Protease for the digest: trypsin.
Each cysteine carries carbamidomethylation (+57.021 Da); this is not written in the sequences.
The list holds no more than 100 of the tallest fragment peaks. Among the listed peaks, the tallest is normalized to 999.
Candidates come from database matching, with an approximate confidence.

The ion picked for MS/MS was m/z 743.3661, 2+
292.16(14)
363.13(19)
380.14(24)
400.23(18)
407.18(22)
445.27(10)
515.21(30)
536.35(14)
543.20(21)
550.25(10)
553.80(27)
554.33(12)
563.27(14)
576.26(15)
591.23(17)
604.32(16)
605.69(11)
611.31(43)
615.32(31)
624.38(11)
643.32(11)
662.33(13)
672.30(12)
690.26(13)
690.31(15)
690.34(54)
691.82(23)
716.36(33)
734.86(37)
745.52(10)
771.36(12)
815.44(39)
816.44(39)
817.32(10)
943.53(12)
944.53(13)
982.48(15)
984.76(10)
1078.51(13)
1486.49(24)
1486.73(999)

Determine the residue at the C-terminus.
R = arginine.

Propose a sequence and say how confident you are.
{"YTDYKVTNTPAGR": "very high, 99%"}

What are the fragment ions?
b3 380.14, y4 400.23, a4 515.21, b4 543.20, y10 2+ 553.80, y11 2+ 611.31, y6 615.32, y7 716.36, prec-NH3 2+ 734.86, y8 815.44, y8 isotope 816.44, y9 943.53, y9 isotope 944.53